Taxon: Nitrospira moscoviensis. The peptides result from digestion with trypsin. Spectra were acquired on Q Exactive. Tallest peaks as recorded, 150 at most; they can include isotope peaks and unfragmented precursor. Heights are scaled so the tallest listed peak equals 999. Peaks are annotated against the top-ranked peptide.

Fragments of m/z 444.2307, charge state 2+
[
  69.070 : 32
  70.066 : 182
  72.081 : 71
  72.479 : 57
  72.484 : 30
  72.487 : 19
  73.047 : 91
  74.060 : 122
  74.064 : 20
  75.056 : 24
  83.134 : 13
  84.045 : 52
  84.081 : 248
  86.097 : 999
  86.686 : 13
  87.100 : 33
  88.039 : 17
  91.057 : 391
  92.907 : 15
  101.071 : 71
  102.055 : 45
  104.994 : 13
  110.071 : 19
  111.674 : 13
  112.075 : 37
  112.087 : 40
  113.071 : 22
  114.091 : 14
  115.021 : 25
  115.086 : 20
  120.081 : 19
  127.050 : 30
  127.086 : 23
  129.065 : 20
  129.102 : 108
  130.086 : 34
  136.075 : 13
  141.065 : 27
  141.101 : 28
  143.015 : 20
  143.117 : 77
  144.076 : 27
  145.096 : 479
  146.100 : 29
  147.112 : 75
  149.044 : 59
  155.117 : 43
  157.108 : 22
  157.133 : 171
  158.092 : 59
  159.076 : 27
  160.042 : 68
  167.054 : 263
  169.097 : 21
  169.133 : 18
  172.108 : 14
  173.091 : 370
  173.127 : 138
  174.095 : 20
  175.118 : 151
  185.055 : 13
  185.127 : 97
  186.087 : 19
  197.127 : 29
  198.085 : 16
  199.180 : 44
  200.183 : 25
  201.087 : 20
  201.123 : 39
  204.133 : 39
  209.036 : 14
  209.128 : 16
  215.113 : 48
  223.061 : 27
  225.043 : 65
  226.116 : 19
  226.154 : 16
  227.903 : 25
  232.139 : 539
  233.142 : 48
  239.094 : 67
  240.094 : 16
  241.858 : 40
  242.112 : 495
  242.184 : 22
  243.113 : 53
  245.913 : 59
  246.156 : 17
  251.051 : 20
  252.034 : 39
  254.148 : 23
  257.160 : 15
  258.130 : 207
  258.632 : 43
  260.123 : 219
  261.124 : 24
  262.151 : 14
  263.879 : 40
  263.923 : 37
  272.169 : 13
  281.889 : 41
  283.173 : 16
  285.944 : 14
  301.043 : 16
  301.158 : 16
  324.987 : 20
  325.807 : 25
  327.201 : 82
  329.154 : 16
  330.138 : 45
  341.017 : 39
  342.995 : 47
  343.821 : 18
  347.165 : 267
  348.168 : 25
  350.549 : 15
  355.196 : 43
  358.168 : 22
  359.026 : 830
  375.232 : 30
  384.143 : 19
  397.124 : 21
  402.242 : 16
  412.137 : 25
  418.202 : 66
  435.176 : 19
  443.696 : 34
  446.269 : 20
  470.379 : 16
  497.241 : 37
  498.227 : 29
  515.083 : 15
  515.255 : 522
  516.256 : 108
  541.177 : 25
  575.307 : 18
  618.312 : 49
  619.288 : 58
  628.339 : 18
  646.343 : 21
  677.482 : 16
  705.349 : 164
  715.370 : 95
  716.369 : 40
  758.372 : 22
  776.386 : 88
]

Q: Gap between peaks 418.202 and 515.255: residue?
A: Between the peaks lies a gap of 97.053, matching proline (P), for which the residue mass is 97.053.

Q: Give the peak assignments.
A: 70.066 immonium P, 74.060 a_1, 86.097 immonium L/I, 87.100 immonium L/I isotope, 112.087 immonium R-NH3, 141.065 int AS-H2O, 141.101 int PA-CO, 145.096 a_2, 146.100 a_2 isotope, 157.108 y_1-H2O, 158.092 y_1-NH3, 159.076 int AS, 169.097 int PA, 173.091 b_2, 173.127 int SI-CO, 174.095 b_2 isotope, 175.118 y_1, 201.123 int SI, 215.113 y_2-NH3, 232.139 y_2, 233.142 y_2 isotope, 242.112 b_3-H2O, 243.113 b_3-H2O isotope, 258.130 y_5++, 258.632 y_5++ isotope, 260.123 b_3, 261.124 b_3 isotope, 329.154 y_3-H2O, 330.138 y_3-NH3, 347.165 y_3, 348.168 y_3 isotope, 355.196 b_4-H2O, 418.202 y_4, 498.227 y_5-NH3, 515.255 y_5, 516.256 y_5 isotope, 628.339 y_6, 715.370 y_7, 716.369 y_7 isotope

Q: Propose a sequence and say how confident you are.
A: TASIPAN[Deamidated]GR
Reliability: secure
Lower-ranked matches: n/a

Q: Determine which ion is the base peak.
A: That peak, m/z 86.097, is immonium L/I: the immonium ion of leucine or isoleucine.

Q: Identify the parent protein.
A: UDP-2,3-diacylglucosamine pyrophosphatase (NITMOv2_3535, A0A0K2GH48), residues 2 to 10.